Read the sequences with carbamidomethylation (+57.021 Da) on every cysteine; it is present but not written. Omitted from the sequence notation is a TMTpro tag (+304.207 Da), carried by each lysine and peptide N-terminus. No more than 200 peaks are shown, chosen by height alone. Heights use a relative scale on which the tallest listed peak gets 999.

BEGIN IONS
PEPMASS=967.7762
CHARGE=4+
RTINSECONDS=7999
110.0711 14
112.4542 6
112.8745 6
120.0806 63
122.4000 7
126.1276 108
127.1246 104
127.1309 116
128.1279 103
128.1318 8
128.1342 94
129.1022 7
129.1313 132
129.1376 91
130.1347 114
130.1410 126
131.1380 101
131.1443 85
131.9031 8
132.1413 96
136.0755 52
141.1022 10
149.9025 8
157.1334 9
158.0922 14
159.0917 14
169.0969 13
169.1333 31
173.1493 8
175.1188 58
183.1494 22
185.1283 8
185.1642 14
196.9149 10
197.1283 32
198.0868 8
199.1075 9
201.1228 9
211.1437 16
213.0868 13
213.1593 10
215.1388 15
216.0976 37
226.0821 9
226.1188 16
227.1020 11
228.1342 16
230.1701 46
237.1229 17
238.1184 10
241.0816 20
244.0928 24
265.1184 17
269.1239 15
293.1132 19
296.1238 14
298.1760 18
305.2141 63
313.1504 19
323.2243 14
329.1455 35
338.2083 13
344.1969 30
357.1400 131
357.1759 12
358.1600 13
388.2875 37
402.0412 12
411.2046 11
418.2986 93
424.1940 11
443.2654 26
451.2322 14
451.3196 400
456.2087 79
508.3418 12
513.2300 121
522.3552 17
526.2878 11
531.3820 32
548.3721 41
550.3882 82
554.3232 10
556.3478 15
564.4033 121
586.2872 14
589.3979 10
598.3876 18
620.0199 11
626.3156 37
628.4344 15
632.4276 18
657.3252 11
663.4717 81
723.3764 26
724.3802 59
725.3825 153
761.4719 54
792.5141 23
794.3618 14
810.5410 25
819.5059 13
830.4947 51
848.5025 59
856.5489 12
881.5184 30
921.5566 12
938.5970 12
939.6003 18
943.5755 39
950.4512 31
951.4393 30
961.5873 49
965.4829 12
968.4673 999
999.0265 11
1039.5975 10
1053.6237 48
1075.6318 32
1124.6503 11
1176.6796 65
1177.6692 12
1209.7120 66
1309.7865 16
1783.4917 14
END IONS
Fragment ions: imm(F) (120.0806), reporter ion (126.1276), reporter ion (127.1246), reporter ion (127.1309), reporter ion (128.1279), reporter ion (128.1318), reporter ion (128.1342), reporter ion (129.1313), reporter ion (129.1376), reporter ion (130.1347), reporter ion (130.1410), reporter ion (131.1380), reporter ion (131.1443), reporter ion (132.1413), imm(Y) (136.0755), cleaved tag (305.2141), PVF internal (344.1969), EEV internal (358.1600), b1 (418.2986), PVFV internal (443.2654), y1 (451.3196), b2 (531.3820), PVFVL internal (556.3478), y2 (564.4033), b3 (632.4276), y3 (663.4717), b4 (761.4719), y4 (792.5141), b5-H2O (830.4947), b5 (848.5025), y5 (921.5566), b6-H2O (943.5755), b6 (961.5873), b7 (1075.6318), b8 (1176.6796)
Putative IDs:
* IITESLNTSQYTYEIAPVFVLMEEEVLK, 0.90
Modified residues: only the fixed ones
Formula: C165[13C]14H285N33[15N]4O54S
Mass error: -0.2 ppm
Share of listed intensity explained: 46%
Protein: Cysteine sulfinic acid decarboxylase (Csad, Q9DBE0)
Protein positions: 106-133
Protein's organism: Mus musculus
Neutral mass: 3867.076 Da

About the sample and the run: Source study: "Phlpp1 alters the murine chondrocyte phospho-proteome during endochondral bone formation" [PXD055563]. Source organism: Mus musculus. The sample: material: chondrocytes; extract: total protein (unenriched); fraction: 07. Digestion enzyme: trypsin. Spectra from Orbitrap Fusion Lumos.